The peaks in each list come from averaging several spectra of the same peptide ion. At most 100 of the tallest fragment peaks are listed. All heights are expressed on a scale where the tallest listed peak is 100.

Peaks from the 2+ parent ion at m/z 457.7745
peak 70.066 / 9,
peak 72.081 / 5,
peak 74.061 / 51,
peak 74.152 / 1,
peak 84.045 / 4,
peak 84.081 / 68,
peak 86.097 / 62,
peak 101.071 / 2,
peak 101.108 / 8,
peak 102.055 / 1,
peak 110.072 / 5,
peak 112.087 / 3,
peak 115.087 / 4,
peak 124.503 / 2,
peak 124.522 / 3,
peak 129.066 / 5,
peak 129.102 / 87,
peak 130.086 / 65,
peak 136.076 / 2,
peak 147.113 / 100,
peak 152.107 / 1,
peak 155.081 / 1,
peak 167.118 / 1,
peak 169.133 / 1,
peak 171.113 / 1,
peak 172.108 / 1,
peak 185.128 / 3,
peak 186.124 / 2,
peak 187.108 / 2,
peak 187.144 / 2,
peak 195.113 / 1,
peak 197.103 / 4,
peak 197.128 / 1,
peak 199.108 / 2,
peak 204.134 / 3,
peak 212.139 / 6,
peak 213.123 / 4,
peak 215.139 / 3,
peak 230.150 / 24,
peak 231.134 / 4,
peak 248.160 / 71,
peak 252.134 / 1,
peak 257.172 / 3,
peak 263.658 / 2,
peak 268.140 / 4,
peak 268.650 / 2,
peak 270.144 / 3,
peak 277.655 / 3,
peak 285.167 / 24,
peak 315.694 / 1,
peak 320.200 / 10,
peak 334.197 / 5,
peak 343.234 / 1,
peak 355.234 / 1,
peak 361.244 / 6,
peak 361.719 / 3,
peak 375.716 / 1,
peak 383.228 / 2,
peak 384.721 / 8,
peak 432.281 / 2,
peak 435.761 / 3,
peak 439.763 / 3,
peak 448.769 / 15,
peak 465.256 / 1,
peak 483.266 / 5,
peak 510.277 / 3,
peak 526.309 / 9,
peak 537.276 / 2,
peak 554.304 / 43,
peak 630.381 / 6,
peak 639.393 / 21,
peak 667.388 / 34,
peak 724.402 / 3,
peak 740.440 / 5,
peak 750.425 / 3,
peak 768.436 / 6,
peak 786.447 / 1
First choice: AGRPTALTK - 99%
Elemental formula: C39H71N13O12
Calculated monoisotopic mass: 913.5345 Da
Bond coverage: 6 of 8
Protein match: Tryptophan synthase beta chain (trpB, P0A879)
Position in protein: 53-61
Order taken from the database: A1-G2, P4-T5
Ion assignments: imm P = 70.066, imm T = 74.061, imm K-17 = 84.081, imm L/I = 86.097, a2 = 101.071, imm K = 101.108, imm R-17 = 112.087, b2 = 129.066, y1-18 = 129.102, y1-17 = 130.086, y1 = 147.113, internal-PT-28 = 171.113, internal-AL = 185.128, internal-LT-28 = 187.144, internal-LT-18 = 197.128, internal-PT = 199.108, internal-LT = 215.139, y2-18 = 230.150, y2-17 = 231.134, y2 = 248.160, internal-PTA-18 = 252.134, a3 = 257.172, b3-17 = 268.140, b6-18(2+) = 268.650, internal-PTA = 270.144, b6(2+) = 277.655, b3 = 285.167, y6(2+) = 315.694, b7(2+) = 334.197, y3-18 = 343.234, y3 = 361.244, b8-18(2+) = 375.716, internal-PTAL = 383.228, b8(2+) = 384.721, y4 = 432.281, parent-18(2+) = 448.769, b5-18 = 465.256, b5 = 483.266, a6 = 526.309, b6-17 = 537.276, b6 = 554.304, y6 = 630.381, a7 = 639.393, b7 = 667.388, a8 = 740.440, b8-18 = 750.425, b8 = 768.436

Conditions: Sample species: Escherichia coli. Note that fragmentation was by HCD.